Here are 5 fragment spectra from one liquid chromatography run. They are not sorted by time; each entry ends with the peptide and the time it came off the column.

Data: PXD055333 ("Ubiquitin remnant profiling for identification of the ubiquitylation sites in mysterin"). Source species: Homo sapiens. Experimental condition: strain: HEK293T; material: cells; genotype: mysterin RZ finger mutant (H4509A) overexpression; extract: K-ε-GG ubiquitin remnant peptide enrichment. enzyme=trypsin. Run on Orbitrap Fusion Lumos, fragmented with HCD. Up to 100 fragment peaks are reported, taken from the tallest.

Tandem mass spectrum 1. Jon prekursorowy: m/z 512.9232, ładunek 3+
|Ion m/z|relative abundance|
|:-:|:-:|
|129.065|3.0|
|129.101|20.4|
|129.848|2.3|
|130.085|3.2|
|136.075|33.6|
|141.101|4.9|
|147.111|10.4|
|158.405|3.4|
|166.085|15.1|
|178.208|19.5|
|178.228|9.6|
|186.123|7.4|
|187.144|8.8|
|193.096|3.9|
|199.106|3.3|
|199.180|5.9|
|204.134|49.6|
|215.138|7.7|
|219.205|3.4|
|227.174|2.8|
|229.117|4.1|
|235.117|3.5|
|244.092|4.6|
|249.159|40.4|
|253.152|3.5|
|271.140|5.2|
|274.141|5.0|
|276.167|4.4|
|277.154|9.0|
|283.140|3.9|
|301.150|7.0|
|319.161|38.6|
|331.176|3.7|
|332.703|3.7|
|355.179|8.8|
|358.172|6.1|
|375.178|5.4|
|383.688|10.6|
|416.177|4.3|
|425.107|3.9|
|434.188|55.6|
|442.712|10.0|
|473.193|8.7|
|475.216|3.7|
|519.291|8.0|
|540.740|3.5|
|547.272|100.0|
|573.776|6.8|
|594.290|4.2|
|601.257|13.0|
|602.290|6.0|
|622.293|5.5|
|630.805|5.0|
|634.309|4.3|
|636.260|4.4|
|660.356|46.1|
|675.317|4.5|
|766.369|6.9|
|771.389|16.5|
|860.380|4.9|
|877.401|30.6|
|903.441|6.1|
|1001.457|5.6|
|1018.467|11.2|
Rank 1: LYK[+114.0429]DDQLLDDGK
Conf.: high, 99%
Fragment assignments: y1-H2O = 129.101; y1-NH3 = 130.085; Y immonium = 136.075; y1 = 147.111; y2-H2O = 186.123; int LL-CO = 199.180; y2 = 204.134; int LL = 227.174; int LD = 229.117; int DQ = 244.092; a2 = 249.159; y5²⁺ = 274.141; b2 = 277.154; y3-H2O = 301.150; y3 = 319.161; int K[+114.0429]D = 358.172; b5²⁺ = 375.178; y4-H2O = 416.177; y4 = 434.188; b3 = 519.291; y5 = 547.272; int K[+114.0429]DDQ = 601.257; y10-NH3²⁺ = 622.293; y10²⁺ = 630.805; int YK[+114.0429]DD = 636.260; y6 = 660.356; y7-NH3 = 771.389; b6-NH3 = 860.380; b6 = 877.401; y8 = 903.441; y9 = 1018.467
Recorded at 52.7 min

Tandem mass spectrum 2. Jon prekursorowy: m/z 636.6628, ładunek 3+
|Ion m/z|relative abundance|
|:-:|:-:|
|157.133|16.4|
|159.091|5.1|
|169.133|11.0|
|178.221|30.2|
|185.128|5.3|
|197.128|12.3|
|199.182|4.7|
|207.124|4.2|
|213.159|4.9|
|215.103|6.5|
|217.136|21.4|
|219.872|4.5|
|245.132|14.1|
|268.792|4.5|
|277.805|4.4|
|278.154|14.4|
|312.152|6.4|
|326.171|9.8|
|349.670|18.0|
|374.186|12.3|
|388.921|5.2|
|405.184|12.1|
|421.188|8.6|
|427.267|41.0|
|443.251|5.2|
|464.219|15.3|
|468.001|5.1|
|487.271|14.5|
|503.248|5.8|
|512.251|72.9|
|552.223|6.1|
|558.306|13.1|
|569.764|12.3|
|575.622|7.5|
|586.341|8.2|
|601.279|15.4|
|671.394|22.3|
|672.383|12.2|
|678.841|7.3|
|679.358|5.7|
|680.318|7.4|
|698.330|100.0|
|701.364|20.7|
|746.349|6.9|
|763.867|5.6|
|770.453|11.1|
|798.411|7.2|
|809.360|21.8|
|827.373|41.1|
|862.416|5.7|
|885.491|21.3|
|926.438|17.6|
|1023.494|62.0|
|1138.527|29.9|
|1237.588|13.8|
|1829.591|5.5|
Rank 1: ALK[+114.0429]MIVDPVEPHGEMK
Conf.: high, 99%
Fragment assignments: a2 = 157.133; int PV-CO = 169.133; b2 = 185.128; int PV = 197.128; int IV = 213.159; int VD = 215.103; int MI-CO = 217.136; int MI = 245.132; y2 = 278.154; int PVE = 326.171; y6²⁺ = 349.670; int K[+114.0429]M = 374.186; y7-H2O²⁺ = 405.184; b3 = 427.267; b7²⁺ = 443.251; y4 = 464.219; int LK[+114.0429]M = 487.271; y9-H2O²⁺ = 503.248; y9²⁺ = 512.251; int PHGEM = 552.223; b4 = 558.306; y10²⁺ = 569.764; int K[+114.0429]MIV = 586.341; y5 = 601.279; b5 = 671.394; y6-H2O = 680.318; y6 = 698.330; b6 = 770.453; y7-H2O = 809.360; y7 = 827.373; y14²⁺ = 862.416; b7 = 885.491; y8 = 926.438; y9 = 1023.494; y10 = 1138.527; y11 = 1237.588
Recorded at 60.0 min

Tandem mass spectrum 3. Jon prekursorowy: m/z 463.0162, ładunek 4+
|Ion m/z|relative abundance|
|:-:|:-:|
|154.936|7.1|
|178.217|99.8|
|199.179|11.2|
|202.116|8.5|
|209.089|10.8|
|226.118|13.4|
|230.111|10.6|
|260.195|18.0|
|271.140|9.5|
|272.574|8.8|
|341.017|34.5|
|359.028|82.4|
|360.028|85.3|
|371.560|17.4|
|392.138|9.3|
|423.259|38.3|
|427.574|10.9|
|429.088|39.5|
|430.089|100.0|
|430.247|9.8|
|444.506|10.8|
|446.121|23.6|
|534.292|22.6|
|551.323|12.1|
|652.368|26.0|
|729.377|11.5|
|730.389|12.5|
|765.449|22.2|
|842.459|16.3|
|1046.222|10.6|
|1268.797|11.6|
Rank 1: DKDKELLK[+114.0429]LTQYLK
Conf.: high, 98%
Fragment assignments: b2-H2O = 226.118; y2 = 260.195; y3 = 423.259; y4-NH3 = 534.292; y4 = 551.323; y5 = 652.368; b6 = 729.377; y6 = 765.449; b7 = 842.459
Recorded at 68.9 min

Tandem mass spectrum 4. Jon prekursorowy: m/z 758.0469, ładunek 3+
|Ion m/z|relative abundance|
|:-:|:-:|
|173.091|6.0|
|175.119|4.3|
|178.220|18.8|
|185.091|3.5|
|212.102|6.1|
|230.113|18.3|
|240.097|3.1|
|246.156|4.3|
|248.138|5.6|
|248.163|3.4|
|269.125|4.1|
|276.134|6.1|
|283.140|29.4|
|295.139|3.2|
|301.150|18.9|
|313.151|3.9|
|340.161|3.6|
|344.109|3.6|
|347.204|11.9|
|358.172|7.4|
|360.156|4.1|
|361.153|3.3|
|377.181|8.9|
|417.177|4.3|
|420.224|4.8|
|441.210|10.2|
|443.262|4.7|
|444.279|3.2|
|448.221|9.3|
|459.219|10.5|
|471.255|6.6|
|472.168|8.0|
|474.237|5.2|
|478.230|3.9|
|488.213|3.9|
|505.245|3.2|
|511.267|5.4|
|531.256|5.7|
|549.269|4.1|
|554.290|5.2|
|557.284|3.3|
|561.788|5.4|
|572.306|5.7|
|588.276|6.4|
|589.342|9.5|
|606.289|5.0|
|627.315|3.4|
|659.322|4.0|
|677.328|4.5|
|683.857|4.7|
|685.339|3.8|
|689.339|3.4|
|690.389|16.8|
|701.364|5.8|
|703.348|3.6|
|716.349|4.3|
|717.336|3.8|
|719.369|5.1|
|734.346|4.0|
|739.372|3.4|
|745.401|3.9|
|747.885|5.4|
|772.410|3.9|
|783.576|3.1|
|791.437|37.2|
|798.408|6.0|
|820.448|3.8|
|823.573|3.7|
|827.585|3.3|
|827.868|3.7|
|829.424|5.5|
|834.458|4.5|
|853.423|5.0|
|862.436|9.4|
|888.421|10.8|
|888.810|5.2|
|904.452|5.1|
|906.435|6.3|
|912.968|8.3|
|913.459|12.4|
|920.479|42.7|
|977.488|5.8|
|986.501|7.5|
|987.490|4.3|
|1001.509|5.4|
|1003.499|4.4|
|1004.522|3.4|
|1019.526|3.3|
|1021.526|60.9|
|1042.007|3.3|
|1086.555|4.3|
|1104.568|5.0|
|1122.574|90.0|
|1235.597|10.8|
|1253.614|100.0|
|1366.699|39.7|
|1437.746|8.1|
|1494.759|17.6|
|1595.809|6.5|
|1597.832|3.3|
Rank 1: ATQFTGATGAIMTTETTK[+114.0429]TAR
Conf.: high, 99%
Fragment assignments: b2 = 173.091; y1 = 175.119; int TQ-H2O = 212.102; int TQ = 230.113; y2 = 246.156; int QF-CO = 248.138; int QF = 276.134; b3-H2O = 283.140; b3 = 301.150; y3 = 347.204; int TQF = 377.181; a4 = 420.224; b4 = 448.221; int TQFT = 478.230; y8²⁺ = 511.267; b5-H2O = 531.256; b5 = 549.269; y9²⁺ = 561.788; b6-H2O = 588.276; y4 = 589.342; b6 = 606.289; y10²⁺ = 627.315; b7-H2O = 659.322; b7 = 677.328; y11²⁺ = 683.857; y5 = 690.389; y12²⁺ = 719.369; y13-NH3²⁺ = 739.372; y13²⁺ = 747.885; y6 = 791.437; y14²⁺ = 798.408; y16-H2O²⁺ = 853.423; y16²⁺ = 862.436; b10-H2O = 888.421; y17-NH3²⁺ = 904.452; b10 = 906.435; y17²⁺ = 912.968; y7 = 920.479; y18-H2O²⁺ = 977.488; y18²⁺ = 986.501; b11-H2O = 1001.509; b11 = 1019.526; y8 = 1021.526; y19-NH3²⁺ = 1042.007; y9-H2O = 1104.568; y9 = 1122.574; y10-H2O = 1235.597; y10 = 1253.614; y11 = 1366.699; y12 = 1437.746; y13 = 1494.759; y14 = 1595.809
Recorded at 59.2 min

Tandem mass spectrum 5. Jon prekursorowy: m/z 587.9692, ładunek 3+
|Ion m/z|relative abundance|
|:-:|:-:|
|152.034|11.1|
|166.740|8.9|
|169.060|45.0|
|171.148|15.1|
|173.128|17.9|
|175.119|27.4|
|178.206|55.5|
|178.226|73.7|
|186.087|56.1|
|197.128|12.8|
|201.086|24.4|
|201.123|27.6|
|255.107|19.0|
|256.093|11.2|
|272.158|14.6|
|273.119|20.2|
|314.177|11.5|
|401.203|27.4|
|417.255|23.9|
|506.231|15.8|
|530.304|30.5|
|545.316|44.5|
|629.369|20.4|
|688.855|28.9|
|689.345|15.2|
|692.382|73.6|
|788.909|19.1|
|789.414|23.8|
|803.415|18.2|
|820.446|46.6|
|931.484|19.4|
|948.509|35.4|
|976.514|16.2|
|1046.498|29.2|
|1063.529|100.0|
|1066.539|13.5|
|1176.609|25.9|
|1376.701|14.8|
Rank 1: GQSLAEIDQQFQK[+114.0429]R
Conf.: high, 99%
Fragment assignments: b2-NH3 = 169.060; int SL-CO = 173.128; y1 = 175.119; b2 = 186.087; int AE = 201.086; int SL = 201.123; b3-H2O = 255.107; b3-NH3 = 256.093; int SLA = 272.158; b3 = 273.119; int SLAE = 401.203; y2 = 417.255; y3 = 545.316; y10²⁺ = 688.855; y4 = 692.382; y12²⁺ = 788.909; y12²⁺ isotope = 789.414; y5-NH3 = 803.415; y5 = 820.446; y6-NH3 = 931.484; y6 = 948.509; y7-NH3 = 1046.498; y7 = 1063.529; y8 = 1176.609; y10 = 1376.701
Recorded at 58.2 min